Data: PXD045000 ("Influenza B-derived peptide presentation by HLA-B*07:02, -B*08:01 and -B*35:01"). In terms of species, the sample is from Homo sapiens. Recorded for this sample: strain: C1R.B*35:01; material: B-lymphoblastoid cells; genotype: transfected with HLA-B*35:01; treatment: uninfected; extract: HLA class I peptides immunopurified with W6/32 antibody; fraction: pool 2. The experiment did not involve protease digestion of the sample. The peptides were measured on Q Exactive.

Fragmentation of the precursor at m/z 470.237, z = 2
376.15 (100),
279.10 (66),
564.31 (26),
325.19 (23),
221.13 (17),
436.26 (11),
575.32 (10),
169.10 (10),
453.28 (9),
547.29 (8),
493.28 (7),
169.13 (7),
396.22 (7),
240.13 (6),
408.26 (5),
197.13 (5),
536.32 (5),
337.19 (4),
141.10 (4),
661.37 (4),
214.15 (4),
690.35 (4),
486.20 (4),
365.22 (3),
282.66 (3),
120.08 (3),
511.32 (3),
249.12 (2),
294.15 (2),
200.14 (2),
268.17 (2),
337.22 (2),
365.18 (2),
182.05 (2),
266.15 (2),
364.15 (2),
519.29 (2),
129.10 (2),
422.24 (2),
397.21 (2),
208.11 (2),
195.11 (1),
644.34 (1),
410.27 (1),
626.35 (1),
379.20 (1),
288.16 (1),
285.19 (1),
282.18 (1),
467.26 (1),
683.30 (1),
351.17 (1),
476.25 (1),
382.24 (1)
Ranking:
  QPPLQPEM (0.85)
Mods: none | Calculated monoisotopic mass: 938.4532 Da | Backbone bonds with an ion: 3 of 7 | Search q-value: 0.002 | Protein: Regulating synaptic membrane exocytosis protein 2 (RIMS2, Q9UQ26) | Protein's organism: Homo sapiens | Order taken from the database: Q1-L4, E7-M8
Fragment annotation:
mz,ion
279.10,y2
376.15,y3
436.26,b4
564.31,b5
661.37,b6
486.20,y4-18
208.11,b2-18
547.29,b5-17
644.34,b6-17
408.26,a4
536.32,a5
195.11,int(PP)